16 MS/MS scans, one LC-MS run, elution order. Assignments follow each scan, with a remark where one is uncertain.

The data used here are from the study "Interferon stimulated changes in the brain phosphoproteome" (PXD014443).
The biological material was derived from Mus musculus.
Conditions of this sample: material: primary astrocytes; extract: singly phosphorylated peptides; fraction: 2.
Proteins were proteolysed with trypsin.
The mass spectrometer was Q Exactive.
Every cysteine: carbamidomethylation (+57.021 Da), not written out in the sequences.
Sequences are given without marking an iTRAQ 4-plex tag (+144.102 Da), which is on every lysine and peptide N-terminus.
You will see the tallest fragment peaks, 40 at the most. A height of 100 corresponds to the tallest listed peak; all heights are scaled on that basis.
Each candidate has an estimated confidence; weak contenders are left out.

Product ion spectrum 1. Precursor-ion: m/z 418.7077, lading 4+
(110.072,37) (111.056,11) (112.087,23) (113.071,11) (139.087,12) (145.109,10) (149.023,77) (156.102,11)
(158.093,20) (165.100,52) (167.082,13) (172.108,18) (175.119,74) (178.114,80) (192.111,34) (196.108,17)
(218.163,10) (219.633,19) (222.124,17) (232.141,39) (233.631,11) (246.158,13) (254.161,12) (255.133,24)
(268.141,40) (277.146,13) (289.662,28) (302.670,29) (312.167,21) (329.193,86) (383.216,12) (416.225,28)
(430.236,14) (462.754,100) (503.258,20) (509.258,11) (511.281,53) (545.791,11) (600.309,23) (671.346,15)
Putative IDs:
- THTS(+79.97)PPRAPSSPGR	probable, 85%
- THT(+79.97)SPPRAPSSPGR	outside chance, 15%
Calculated monoisotopic mass: 1670.8012 Da
Explained intensity: 62%
Species: Mus musculus
Observed mass: 1670.802 Da
Order taken from the database: T3-S4, P6-R7
Fragment assignments under the best match: Imm-H at 110.07, Imm-R-NH3 at 112.09, tag ion at 145.11, y1-NH3 at 158.09, y3++ at 165.10, y1 at 175.12, b2++ at 192.11, a1 at 218.16, y2 at 232.14, b3-H2O++ at 233.63, b1 at 246.16, internal PR at 254.16, b4-H3PO4++ at 277.15, y3-NH3 at 312.17, y3 at 329.19, b2 at 383.22, y4 at 416.23, y9++ at 462.75, y5 at 503.26, y10++ at 511.28, y11-H3PO4++ at 545.79, y6 at 600.31, y7 at 671.35

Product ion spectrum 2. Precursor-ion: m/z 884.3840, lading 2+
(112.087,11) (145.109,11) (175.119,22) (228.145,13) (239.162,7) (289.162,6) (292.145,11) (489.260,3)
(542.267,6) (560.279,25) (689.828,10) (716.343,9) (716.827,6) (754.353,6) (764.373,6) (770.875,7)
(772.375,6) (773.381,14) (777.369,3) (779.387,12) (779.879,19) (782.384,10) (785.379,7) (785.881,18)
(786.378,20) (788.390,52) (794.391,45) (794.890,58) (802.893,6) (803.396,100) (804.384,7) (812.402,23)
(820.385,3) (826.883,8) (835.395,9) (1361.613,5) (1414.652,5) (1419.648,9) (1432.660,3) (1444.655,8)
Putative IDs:
- M(+15.99)FGGS(+79.97)GTSSRPSSNR	outside chance, 30%
- M(+15.99)FGGSGTS(+79.97)SRPSSNR	outside chance, 25%
- M(+15.99)FGGSGT(+79.97)SSRPSSNR	outside chance, 15%
- M(+15.99)FGGSGTSS(+79.97)RPSSNR	outside chance, 15%
Species: Mus musculus
Observed mass: 1766.753 Da
Fragment assignments under the best match: Imm-R-NH3 at 112.09, tag ion at 145.11, y1 at 175.12, y2 at 289.16, b1 at 292.15, b4-CH4SO at 489.26, y5-H2O at 542.27, y5 at 560.28, y14-H3PO4++ at 689.83, p-H3PO4++ at 835.40

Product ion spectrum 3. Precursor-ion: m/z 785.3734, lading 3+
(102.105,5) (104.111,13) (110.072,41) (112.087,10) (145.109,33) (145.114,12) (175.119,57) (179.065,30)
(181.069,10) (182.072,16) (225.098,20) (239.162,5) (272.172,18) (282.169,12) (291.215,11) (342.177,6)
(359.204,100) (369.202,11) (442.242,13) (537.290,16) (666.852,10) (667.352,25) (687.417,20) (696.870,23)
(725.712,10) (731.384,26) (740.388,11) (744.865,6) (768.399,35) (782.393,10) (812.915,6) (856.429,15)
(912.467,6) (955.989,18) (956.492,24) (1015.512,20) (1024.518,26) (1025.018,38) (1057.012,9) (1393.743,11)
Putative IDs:
- HSLSGSSPGM(+15.99)KDTPQT(+79.97)PSR	probable, 90%
Calculated monoisotopic mass: 2353.0977 Da
Explained intensity: 46%
Species: Mus musculus
Observed mass: 2353.098 Da
Order taken from the database: L3-D12, T13-T16, P17-S18
Fragment assignments: Imm-H at 110.07, Imm-R-NH3 at 112.09, tag ion at 145.11, y1 at 175.12, b1 at 282.17, y3-NH3 at 342.18, y3 at 359.20, b2 at 369.20, y4-H3PO4 at 442.24, y6-H3PO4 at 667.35, b12++ at 744.87, y7-H3PO4 at 768.40, b7-H2O at 782.39

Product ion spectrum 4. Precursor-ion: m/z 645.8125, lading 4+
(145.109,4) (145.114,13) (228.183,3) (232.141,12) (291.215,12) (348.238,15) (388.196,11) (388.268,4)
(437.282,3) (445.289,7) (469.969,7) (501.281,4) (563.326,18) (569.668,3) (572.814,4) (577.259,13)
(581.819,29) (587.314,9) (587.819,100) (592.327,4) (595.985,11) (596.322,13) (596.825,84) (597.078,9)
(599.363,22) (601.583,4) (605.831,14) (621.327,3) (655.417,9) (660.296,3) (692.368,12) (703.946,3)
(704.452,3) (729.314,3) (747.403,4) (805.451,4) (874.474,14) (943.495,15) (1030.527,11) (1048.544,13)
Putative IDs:
- TSEDTSSGS(+79.97)PPKKS(+79.97)PGGPK	uncertain, 55%
- TSEDTSS(+79.97)GSPPKKS(+79.97)PGGPK	outside chance, 10%
- TSEDTS(+79.97)SGSPPKKS(+79.97)PGGPK	outside chance, 10%
- TSEDT(+79.97)SSGSPPKKS(+79.97)PGGPK	outside chance, 5%
Species: Mus musculus
Observed mass: 2579.221 Da
Fragment assignments under the best match: tag ion at 145.11, y1 at 291.22, y2 at 388.27, y3 at 445.29, b4 at 577.26, y5 at 599.36, p-H3PO4++++ at 621.33, y9-H3PO4++ at 655.42, b5-H2O at 660.30, y10-H3PO4++ at 703.95, y10-H3PO4++ M+1 at 704.45

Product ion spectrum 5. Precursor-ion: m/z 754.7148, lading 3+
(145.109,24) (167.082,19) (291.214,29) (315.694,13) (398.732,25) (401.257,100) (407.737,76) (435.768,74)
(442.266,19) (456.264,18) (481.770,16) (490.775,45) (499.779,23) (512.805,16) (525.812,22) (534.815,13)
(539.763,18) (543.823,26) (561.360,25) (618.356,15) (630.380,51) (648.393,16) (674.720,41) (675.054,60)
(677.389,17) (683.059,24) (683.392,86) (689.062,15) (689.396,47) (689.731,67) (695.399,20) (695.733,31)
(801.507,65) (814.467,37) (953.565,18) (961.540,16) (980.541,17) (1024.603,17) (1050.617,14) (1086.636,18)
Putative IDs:
- SGKSPS(+79.97)PS(+79.97)PTSPGSLRK	uncertain, 60%
- SGKSPS(+79.97)PSPTS(+79.97)PGSLRK	outside chance, 15%
- SGKS(+79.97)PSPS(+79.97)PTSPGSLRK	outside chance, 10%
Species: Mus musculus
Observed mass: 2261.123 Da
Fragment assignments under the best match: tag ion at 145.11, y1 at 291.21, b4-H2O++ at 315.69, y6++ at 401.26, b6-H3PO4++ at 407.74, y7-H2O++ at 435.77, b7-H3PO4++ at 456.26, y9-H2O++ at 534.82, b8-H3PO4++ at 539.76, y9++ at 543.82, b3 at 561.36, b4-H2O at 630.38, b4 at 648.39, y6 at 801.51, b6-H3PO4 at 814.47, y9 at 1086.64

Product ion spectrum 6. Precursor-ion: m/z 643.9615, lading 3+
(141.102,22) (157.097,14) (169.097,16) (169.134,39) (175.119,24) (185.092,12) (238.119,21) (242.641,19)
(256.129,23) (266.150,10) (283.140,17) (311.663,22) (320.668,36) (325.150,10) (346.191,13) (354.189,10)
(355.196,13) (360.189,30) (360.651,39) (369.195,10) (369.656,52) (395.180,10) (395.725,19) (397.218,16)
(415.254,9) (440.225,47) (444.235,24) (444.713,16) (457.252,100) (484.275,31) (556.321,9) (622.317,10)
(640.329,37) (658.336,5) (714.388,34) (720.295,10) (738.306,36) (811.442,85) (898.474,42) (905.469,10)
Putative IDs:
- RNS(+79.97)SS(+79.97)PVSPASVPGQR	favoured, 75%
- RNS(+79.97)S(+79.97)SPVSPASVPGQR	outside chance, 20%
Species: Mus musculus
Observed mass: 1928.863 Da
Fragment assignments under the best match: internal PA-CO at 141.10, internal SP-CO at 157.10, internal PA at 169.10, y1 at 175.12, internal SP at 185.09, internal SPA-H2O at 238.12, b3-H3PO4++ at 242.64, internal SPA at 256.13, internal PGQ at 283.14, internal VSPA at 355.20, b5-H3PO4++ at 369.66, y8-H2O++ at 397.22, b2 at 415.25, y4-NH3 at 440.23, y4 at 457.25, b3-H3PO4 at 484.28, y5 at 556.32, y7 at 714.39, b5-H3PO4 at 738.31, y8 at 811.44, y9 at 898.47

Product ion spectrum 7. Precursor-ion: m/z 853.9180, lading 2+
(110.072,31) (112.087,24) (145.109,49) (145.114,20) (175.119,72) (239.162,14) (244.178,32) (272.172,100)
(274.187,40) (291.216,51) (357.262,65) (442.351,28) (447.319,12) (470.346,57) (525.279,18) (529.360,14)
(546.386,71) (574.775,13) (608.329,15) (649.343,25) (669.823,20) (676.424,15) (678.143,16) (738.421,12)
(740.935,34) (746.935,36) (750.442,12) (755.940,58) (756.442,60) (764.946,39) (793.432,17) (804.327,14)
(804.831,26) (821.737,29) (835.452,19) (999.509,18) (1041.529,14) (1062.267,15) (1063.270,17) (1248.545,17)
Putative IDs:
- VLLHS(+79.97)PGRPSS(+79.97)PR	probable, 85%
- VLLHS(+79.97)PGRPS(+79.97)SPR	outside chance, 10%
Calculated monoisotopic mass: 1705.8188 Da
Explained intensity: 41%
Species: Mus musculus
Observed mass: 1705.821 Da
Order taken from the database: H4-S11
Fragment assignments under the best match: Imm-H at 110.07, Imm-R-NH3 at 112.09, tag ion at 145.11, y1 at 175.12, b1 at 244.18, y2 at 272.17, b2 at 357.26, a3 at 442.35, b3 at 470.35, y5-H3PO4 at 525.28, b5-H3PO4 at 676.42, y8-H3PO4 at 835.45

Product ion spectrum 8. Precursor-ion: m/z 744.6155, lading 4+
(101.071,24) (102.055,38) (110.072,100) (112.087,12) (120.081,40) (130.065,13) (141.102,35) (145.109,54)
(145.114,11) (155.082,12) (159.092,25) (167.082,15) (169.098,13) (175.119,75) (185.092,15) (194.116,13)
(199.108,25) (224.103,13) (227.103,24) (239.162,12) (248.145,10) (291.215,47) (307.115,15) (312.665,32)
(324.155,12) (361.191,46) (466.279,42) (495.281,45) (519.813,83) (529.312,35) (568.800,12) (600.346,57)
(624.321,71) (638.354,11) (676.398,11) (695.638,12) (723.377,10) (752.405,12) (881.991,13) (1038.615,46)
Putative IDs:
- VNHEPEPASGAS(+79.97)PGATIPKS(+79.97)PSQLR	uncertain, 55%
- VNHEPEPAS(+79.97)GASPGATIPKS(+79.97)PSQLR	outside chance, 25%
- VNHEPEPASGASPGAT(+79.97)IPKS(+79.97)PSQLR	outside chance, 10%
Species: Mus musculus
Observed mass: 2974.433 Da
Fragment assignments under the best match: Imm-Q at 101.07, Imm-E at 102.06, Imm-H at 110.07, Imm-R-NH3 at 112.09, internal PA-CO at 141.10, tag ion at 145.11, internal PG at 155.08, internal PS-H2O at 167.08, internal PA at 169.10, y1 at 175.12, internal PS at 185.09, internal EP-CO at 199.11, internal EP at 227.10, b3++ at 248.15, b4++ at 312.67, internal PEP at 324.16, b5++ at 361.19, b3 at 495.28, y8-H3PO4++ at 519.81, y8++ at 568.80, y5 at 600.35, b4 at 624.32, y8-H3PO4 at 1038.62

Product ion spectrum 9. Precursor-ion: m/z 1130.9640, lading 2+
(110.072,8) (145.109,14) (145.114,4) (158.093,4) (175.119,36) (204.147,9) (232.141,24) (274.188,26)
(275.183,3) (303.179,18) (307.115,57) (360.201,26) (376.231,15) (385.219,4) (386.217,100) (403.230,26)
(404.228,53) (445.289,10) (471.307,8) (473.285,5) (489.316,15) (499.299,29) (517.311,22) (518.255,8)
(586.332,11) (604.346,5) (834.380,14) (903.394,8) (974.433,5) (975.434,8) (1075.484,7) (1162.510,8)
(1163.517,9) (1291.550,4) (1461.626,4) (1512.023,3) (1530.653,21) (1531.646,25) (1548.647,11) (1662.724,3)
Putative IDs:
- SATLSS(+79.97)TESTAS(+79.97)GMQDEVR	favoured, 70%
- SATLSST(+79.97)ESTAS(+79.97)GMQDEVR	outside chance, 25%
Species: Mus musculus
Observed mass: 2259.913 Da
Fragment assignments under the best match: tag ion at 145.11, y1-NH3 at 158.09, y1 at 175.12, a1 at 204.15, b1 at 232.14, y2 at 274.19, a2 at 275.18, b2 at 303.18, a3 at 376.23, y3-H2O at 385.22, b3-H2O at 386.22, y3 at 403.23, b3 at 404.23, a4 at 489.32, b4-H2O at 499.30, b4 at 517.31, y4 at 518.26, b5-H2O at 586.33, b5 at 604.35, y7 at 834.38, y8-H3PO4 at 903.39, y9-H3PO4 at 974.43, y10-H3PO4 at 1075.48, y11-H3PO4 at 1162.51, y11-H3PO4 M+1 at 1163.52, y12-H3PO4 at 1291.55

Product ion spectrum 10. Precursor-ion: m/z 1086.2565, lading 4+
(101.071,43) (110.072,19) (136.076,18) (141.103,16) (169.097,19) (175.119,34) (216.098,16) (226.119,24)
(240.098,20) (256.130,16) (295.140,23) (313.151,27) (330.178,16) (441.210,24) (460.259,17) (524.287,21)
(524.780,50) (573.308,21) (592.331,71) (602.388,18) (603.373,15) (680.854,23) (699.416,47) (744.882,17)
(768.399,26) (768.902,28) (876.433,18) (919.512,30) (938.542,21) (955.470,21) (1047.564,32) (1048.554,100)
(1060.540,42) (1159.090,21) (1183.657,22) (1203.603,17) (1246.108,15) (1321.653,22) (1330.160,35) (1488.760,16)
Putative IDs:
- KANSTQEPSQQPASSGAS(+79.97)PLSASEGPES(+79.97)PGSSRPSVAGLR	outside chance, 35%
- KANSTQEPS(+79.97)QQPASSGASPLSASEGPES(+79.97)PGSSRPSVAGLR	outside chance, 5%
- KANSTQEPSQQPAS(+79.97)SGASPLSASEGPES(+79.97)PGSSRPSVAGLR	outside chance, 5%
- KANSTQEPSQQPASS(+79.97)GASPLSASEGPES(+79.97)PGSSRPSVAGLR	outside chance, 5%
Observed mass: 4340.997 Da
Fragment assignments under the best match: Imm-Q at 101.07, y1 at 175.12, internal SGA at 216.10, internal PAS at 256.13, internal PSQ-H2O at 295.14, internal PSQ at 313.15, internal PSQQ at 441.21, b7++ at 524.29, y12++ at 592.33, b3 at 602.39, y7 at 699.42, y16-H3PO4++ at 768.40, y16-H3PO4++ M+1 at 768.90, y18-H3PO4++ at 876.43, y20-H3PO4++ at 955.47, b7 at 1047.56, y22-H3PO4++ at 1060.54, y12 at 1183.66

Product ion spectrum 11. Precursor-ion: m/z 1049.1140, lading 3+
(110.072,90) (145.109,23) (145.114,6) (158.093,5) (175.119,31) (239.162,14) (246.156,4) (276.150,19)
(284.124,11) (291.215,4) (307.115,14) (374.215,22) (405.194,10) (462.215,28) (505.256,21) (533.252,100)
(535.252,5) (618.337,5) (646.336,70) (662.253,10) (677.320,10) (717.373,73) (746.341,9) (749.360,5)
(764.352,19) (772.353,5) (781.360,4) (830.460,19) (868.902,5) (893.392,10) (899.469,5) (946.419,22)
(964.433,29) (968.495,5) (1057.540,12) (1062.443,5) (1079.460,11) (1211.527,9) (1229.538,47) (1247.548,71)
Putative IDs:
- MEGAIAIS(+79.97)SAHSM(+15.99)DAADPADAESSSEGAAR	uncertain, 45%
- MEGAIAISS(+79.97)AHSM(+15.99)DAADPADAESSSEGAAR	outside chance, 35%
- MEGAIAISSAHS(+79.97)M(+15.99)DAADPADAESSSEGAAR	outside chance, 20%
Species: Mus musculus
Observed mass: 3144.320 Da
Fragment assignments under the best match: Imm-H at 110.07, tag ion at 145.11, y1-NH3 at 158.09, y1 at 175.12, y2 at 246.16, b1 at 276.15, internal ADP at 284.12, y4 at 374.22, b2 at 405.19, b3 at 462.22, a4 at 505.26, b4 at 533.25, a5 at 618.34, b5 at 646.34, y7 at 677.32, b6 at 717.37, y8-H2O at 746.34, y8 at 764.35, b14-H3PO4++ at 772.35, b7 at 830.46, y9 at 893.39, y10-H2O at 946.42, y10 at 964.43, b10-H3PO4 at 1057.54, y11-NH3 at 1062.44, y11 at 1079.46, y13-H2O at 1229.54, y13 at 1247.55

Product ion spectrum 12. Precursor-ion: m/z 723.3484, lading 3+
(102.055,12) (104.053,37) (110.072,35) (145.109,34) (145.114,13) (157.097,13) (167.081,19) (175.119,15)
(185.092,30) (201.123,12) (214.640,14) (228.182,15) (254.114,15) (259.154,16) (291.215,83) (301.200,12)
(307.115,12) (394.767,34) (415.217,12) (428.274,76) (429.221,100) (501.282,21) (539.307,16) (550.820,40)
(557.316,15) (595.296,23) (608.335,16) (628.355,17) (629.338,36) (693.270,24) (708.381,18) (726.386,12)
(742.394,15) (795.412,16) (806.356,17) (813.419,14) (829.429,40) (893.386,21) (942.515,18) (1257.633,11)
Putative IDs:
- TNS(+79.97)PSISPSMLSNAEHK	probable, 90%
- T(+79.97)NSPSISPSMLSNAEHK	outside chance, 5%
Calculated monoisotopic mass: 2167.0224 Da
Explained intensity: 70%
Species: Mus musculus
Observed mass: 2167.023 Da
Order taken from the database: T1-S7, P8-M10
Fragment assignments under the best match: Imm-E at 102.06, Imm-M at 104.05, Imm-H at 110.07, tag ion at 145.11, internal PS-CO at 157.10, internal PS-H2O at 167.08, internal PS at 185.09, internal SI at 201.12, y2++ at 214.64, y1 at 291.22, y6++ at 415.22, y2 at 428.27, b3-H3PO4 at 429.22, y3-H2O at 539.31, y3 at 557.32, y4 at 628.36, b5-H2O at 693.27, b6-H3PO4 at 726.39, y5 at 742.39, b6-H2O at 806.36, b7-H3PO4 at 813.42, y6 at 829.43, b7-H2O at 893.39, y7 at 942.52, y10 at 1257.63

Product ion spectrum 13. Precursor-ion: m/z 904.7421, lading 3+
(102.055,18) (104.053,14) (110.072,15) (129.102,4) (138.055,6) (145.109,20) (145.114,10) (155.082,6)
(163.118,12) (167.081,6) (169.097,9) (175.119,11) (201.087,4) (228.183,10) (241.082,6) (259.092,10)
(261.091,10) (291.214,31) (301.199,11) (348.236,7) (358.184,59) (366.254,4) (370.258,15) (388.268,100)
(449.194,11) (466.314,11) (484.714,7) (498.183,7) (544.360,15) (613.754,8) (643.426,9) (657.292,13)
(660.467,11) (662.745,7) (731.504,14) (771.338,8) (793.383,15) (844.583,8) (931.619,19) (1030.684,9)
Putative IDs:
- SGS(+79.97)PSDNS(+79.97)GAEEMEVSLAKPK	probable, 90%
- S(+79.97)GSPSDNS(+79.97)GAEEMEVSLAKPK	outside chance, 5%
Calculated monoisotopic mass: 2711.2128 Da
Explained intensity: 70%
Species: Mus musculus
Observed mass: 2711.204 Da
Order taken from the database: S1-E14
Fragment assignments under the best match: Imm-E at 102.06, Imm-M at 104.05, tag ion at 145.11, internal AE at 201.09, internal EE-H2O at 241.08, internal EE at 259.09, internal EM at 261.09, y1 at 291.21, b3-H3PO4 at 358.18, y4++ at 366.25, y2-H2O at 370.26, y2 at 388.27, y6++ at 466.31, internal SLAK at 544.36, b6-H3PO4 at 657.29, y3 at 660.47, y4 at 731.50, b7-H3PO4 at 771.34, y5 at 844.58, y6 at 931.62, y7 at 1030.68

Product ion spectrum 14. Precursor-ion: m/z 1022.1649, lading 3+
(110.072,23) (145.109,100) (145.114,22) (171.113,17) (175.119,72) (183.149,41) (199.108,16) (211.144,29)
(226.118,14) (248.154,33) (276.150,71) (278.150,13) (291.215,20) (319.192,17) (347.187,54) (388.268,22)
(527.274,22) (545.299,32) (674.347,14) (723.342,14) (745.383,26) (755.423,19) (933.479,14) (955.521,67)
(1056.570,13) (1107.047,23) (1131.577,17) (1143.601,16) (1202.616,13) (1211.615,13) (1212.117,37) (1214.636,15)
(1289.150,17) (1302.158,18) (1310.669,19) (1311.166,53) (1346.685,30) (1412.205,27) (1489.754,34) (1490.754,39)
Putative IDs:
- MAPTPIPTRS(+79.97)PSDSSTASTPIAEQIER	uncertain, 55%
- MAPTPIPTRSPS(+79.97)DSSTASTPIAEQIER	outside chance, 15%
- MAPTPIPT(+79.97)RSPSDSSTASTPIAEQIER	outside chance, 10%
Species: Mus musculus
Observed mass: 3063.473 Da
Fragment assignments under the best match: tag ion at 145.11, internal PT-CO at 171.11, y1 at 175.12, internal PI-CO at 183.15, internal PT at 199.11, internal PI at 211.14, a1 at 248.15, b1 at 276.15, a2 at 319.19, b2 at 347.19, b4-H2O at 527.27, y4 at 545.30, y5 at 674.35, y6 at 745.38, b6 at 755.42, y8 at 955.52, y9 at 1056.57, y10 at 1143.60, b23-H3PO4++ at 1211.62, b23-H3PO4++ M+1 at 1212.12, y11 at 1214.64, y25-H3PO4++ at 1310.67, y25-H3PO4++ M+1 at 1311.17, y14 at 1489.75, y14 M+1 at 1490.75

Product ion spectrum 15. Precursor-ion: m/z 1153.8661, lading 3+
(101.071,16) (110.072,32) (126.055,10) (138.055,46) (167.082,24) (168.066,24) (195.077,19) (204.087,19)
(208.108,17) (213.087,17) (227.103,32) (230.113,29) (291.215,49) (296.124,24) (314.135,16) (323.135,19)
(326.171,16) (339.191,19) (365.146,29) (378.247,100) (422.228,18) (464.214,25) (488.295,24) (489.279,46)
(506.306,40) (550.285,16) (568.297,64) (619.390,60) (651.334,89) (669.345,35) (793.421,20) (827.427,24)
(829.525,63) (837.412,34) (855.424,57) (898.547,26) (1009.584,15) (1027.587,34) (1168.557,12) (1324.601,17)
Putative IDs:
- GHTQTWPDTSS(+79.97)PEVMQTQVES(+79.97)PLLQSK	favoured, 70%
- GHTQTWPDTS(+79.97)SPEVMQTQVES(+79.97)PLLQSK	outside chance, 15%
- GHTQTWPDTSSPEVMQT(+79.97)QVES(+79.97)PLLQSK	outside chance, 10%
Species: Mus musculus
Observed mass: 3458.576 Da
Fragment assignments under the best match: Imm-Q at 101.07, Imm-H at 110.07, internal PD at 213.09, internal PE at 227.10, internal TQ at 230.11, y1 at 291.22, internal PDT-H2O at 296.12, internal PDT at 314.14, b5-H2O++ at 326.17, b2 at 339.19, y2 at 378.25, b3-H2O at 422.23, y3-H2O at 488.30, y3-NH3 at 489.28, y3 at 506.31, b4-H2O at 550.29, b4 at 568.30, y4 at 619.39, b5-H2O at 651.33, b5 at 669.35, a6 at 827.43, y6 at 829.53, b6-H2O at 837.41, b6 at 855.42, y7-H3PO4 at 898.55, y8-H3PO4 at 1027.59, b9 at 1168.56, b11-H3PO4 at 1324.60

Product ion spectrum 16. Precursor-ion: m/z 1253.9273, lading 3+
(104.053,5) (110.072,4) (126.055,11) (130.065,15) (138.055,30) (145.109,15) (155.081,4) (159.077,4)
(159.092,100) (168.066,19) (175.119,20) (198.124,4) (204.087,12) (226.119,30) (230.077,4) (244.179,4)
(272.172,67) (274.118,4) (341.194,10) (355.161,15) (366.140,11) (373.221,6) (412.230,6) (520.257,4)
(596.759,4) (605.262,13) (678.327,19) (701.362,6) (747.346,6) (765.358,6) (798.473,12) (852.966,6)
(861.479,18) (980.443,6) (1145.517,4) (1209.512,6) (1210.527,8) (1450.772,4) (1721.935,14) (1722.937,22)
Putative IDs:
- VEM(+15.99)GTSSQNDVDMSWIPQETLNQINKAS(+79.97)PR	probable, 90%
Calculated monoisotopic mass: 3758.7525 Da
Explained intensity: 75%
Species: Mus musculus
Observed mass: 3758.760 Da
Order taken from the database: G4-T5, S7-Q8, N9-D10, V11-S28
Fragment assignments: Imm-M at 104.05, tag ion at 145.11, internal GT at 159.08, Imm-W at 159.09, y1 at 175.12, internal PQ-CO at 198.12, internal PQ at 226.12, internal ND at 230.08, b1 at 244.18, y2 at 272.17, internal SW at 274.12, y3-H3PO4 at 341.19, internal PQE at 355.16, b2 at 373.22, y4-H3PO4 at 412.23, b3 at 520.26, b5 at 678.33, b6-CH4SO at 701.36, b6-H2O at 747.35, b6 at 765.36, y6-H3PO4 at 798.47, y14-H3PO4++ at 861.48, b8 at 980.44, b10-CH4SO at 1145.52, b10 at 1209.51, y14-H3PO4 at 1721.94, y14-H3PO4 M+1 at 1722.94